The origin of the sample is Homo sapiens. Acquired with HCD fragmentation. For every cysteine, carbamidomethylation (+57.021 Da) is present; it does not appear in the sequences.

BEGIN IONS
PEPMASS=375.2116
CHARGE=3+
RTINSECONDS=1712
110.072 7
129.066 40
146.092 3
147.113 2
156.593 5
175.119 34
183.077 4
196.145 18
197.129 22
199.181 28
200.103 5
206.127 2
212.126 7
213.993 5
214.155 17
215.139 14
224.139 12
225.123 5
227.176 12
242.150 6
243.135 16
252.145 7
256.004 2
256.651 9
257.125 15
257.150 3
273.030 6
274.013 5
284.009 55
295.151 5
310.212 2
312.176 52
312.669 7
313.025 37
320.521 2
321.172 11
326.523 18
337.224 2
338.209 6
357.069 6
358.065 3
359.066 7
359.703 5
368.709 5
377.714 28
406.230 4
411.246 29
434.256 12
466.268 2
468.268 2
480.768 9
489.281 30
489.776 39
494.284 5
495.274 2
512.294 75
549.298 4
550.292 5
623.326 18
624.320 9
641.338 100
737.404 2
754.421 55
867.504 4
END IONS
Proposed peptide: GAQLLETVHR
ID confidence: 0.99
Modifications: none | Chemical formula: C48H82N16O15 | Theoretical neutral mass: 1122.6146 Da | Precursor mass error: -1.4 ppm | Intensity explained: 71%
Peak identities: 110.072 = immonium H, 129.066 = b2, 156.593 = y2 2+, 175.119 = y1, 199.181 = LL-CO internal, 200.103 = AQ internal, 206.127 = y3 2+, 214.155 = QL-CO internal, 215.139 = LE-CO internal, 225.123 = LE-H2O internal, 227.176 = LL internal, 242.150 = QL internal, 243.135 = LE internal, 256.651 = y4 2+, 257.125 = b3, 295.151 = y2-NH3, 312.176 = y2, 321.172 = y5 2+, 368.709 = y6-H2O 2+, 377.714 = y6 2+, 411.246 = y3, 434.256 = y7 2+, 466.268 = b5-NH3, 489.281 = y8-H2O 2+, 489.776 = y8-NH3 2+, 494.284 = y4-H2O, 512.294 = y4, 623.326 = y5-H2O, 641.338 = y5, 754.421 = y6, 867.504 = y7